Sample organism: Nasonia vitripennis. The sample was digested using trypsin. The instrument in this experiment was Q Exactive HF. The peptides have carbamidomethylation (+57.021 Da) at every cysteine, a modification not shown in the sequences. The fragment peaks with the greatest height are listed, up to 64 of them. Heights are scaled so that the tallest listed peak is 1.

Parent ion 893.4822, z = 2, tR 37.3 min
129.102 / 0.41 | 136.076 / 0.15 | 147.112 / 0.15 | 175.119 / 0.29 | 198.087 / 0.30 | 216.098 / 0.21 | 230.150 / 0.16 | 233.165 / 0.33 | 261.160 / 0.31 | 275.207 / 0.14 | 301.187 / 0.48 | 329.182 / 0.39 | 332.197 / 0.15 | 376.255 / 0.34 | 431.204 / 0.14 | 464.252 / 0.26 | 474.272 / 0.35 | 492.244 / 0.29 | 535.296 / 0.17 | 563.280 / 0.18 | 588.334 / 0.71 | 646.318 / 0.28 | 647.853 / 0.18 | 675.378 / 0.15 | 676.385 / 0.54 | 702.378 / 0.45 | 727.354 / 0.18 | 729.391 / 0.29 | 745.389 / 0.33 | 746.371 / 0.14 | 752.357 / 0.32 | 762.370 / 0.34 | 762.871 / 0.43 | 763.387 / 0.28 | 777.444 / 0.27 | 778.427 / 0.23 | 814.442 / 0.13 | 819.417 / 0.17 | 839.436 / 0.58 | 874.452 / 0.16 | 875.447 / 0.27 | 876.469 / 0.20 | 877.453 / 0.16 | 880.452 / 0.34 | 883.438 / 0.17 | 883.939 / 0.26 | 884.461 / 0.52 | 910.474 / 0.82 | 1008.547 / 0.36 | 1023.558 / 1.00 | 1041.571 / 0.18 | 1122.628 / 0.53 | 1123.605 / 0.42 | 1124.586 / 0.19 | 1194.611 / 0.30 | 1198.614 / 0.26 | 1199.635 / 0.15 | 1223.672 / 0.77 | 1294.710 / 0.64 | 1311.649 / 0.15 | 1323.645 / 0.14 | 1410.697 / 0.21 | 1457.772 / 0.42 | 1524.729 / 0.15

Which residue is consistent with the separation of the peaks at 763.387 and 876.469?
That is a gap of 113.082, so it matches leucine or isoleucine (L/I) (residue mass 113.084).

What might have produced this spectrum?
  ASGLYATVIAHNPDTKK	0.99

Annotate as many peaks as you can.
129.102 (y_1-H2O), 136.076 (Y immonium), 147.112 (y_1), 198.087 (b_3-H2O), 216.098 (b_3), 230.150 (internal TK), 275.207 (y_2), 301.187 (a_4), 329.182 (b_4), 376.255 (y_3), 464.252 (a_5), 492.244 (b_5), 563.280 (b_6), 588.334 (y_5), 646.318 (b_7-H2O), 647.853 (y_12^2), 702.378 (y_6), 729.391 (y_13^2), 745.389 (b_8-H2O), 763.387 (b_8), 814.442 (y_15^2), 839.436 (y_7), 876.469 (b_9), 884.461 (precursor-H2O^2), 910.474 (y_8), 1023.558 (y_9), 1122.628 (y_10), 1198.614 (b_12), 1223.672 (y_11), 1294.710 (y_12), 1410.697 (b_14), 1457.772 (y_13)
Probable co-eluting peptide: FLAEEADKKYDEVAR [z=2] - 175.119 (y_1), 261.160 (b_2), 332.197 (b_3), 752.357 (y_6), 880.452 (y_7), 1008.547 (y_8), 1194.611 (y_10), 1323.645 (y_11)